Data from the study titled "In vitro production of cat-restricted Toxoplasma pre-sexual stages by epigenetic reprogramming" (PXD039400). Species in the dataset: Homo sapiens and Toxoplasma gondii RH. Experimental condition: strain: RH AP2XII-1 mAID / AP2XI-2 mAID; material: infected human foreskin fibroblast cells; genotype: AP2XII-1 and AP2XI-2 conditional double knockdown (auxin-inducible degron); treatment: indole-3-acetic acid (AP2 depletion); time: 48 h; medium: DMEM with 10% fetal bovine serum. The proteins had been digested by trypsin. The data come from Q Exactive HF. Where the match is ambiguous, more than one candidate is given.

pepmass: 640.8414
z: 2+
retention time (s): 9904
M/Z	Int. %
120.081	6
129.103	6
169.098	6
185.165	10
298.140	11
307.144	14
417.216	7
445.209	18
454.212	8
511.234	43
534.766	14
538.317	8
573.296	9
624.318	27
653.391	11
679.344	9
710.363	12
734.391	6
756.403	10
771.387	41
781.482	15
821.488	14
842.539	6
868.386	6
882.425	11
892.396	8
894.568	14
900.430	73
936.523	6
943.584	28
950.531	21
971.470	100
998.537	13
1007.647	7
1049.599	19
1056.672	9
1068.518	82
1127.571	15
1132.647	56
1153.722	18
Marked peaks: {"y2": 307.144, "y3": 454.212, "y4": 511.234, "y5": 624.318, "y6": 771.387, "y7": 900.430, "y8": 971.470, "y9": 1068.518, "y9^2": 534.766, "y1-H2O": 129.103, "y7-H2O": 882.425, "a2": 185.165, "PA internal": 169.098, "PAE internal": 298.140, "PAEF internal": 445.209, "immonium F": 120.081}
Candidate: VIPAEFIGFC(cam)K, almost certain, 99%
Calculated mass: 1279.6635 Da; Observed mass: 1279.668 Da; Order not shown by the fragments: V1-I2, C10-K11